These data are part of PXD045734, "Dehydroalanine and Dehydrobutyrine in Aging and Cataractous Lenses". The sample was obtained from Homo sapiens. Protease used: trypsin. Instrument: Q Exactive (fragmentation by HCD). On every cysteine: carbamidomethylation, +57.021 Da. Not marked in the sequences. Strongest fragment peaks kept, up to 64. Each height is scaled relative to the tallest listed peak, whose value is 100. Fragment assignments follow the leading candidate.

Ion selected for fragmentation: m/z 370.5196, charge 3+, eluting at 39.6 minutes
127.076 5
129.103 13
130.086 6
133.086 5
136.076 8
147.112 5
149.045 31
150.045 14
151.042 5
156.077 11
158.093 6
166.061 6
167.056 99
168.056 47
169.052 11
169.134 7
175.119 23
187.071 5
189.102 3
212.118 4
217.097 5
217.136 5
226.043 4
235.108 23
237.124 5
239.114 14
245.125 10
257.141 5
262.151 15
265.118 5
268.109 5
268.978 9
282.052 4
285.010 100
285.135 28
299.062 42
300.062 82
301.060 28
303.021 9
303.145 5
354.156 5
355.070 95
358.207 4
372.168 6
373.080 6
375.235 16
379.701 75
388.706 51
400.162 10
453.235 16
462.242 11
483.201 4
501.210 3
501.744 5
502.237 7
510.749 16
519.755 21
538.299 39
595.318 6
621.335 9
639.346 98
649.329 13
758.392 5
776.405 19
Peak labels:
y1	175.119
y2	262.151
y3	375.235
y4	538.299
y5	639.346
y6	776.405
y6^2	388.706
y7^2	462.242
y8^2	519.755
b2	187.071
y1-NH3	158.093
y2-NH3	245.125
y3-NH3	358.207
y5-H2O	621.335
y6-H2O	758.392
y6-H2O^2	379.701
y7-H2O^2	453.235
y8-H2O^2	510.749
internal-DFH	400.162
internal-DFHT	501.210
imm Y	136.076
ID: ADFHTYLSR [99%]
Elemental formula: C50H72N14O15 | Precursor mass error: +6.1 ppm | Share of listed intensity explained: 37% | Backbone bonds with an ion: 8 of 8 | From protein: Gamma-crystallin S (CRYGS, P22914) | Taxon: Homo sapiens | Measured neutral mass: 1108.537 Da | Peptide ends: one end was not made by the enzyme | Residues whose order the peaks leave open: none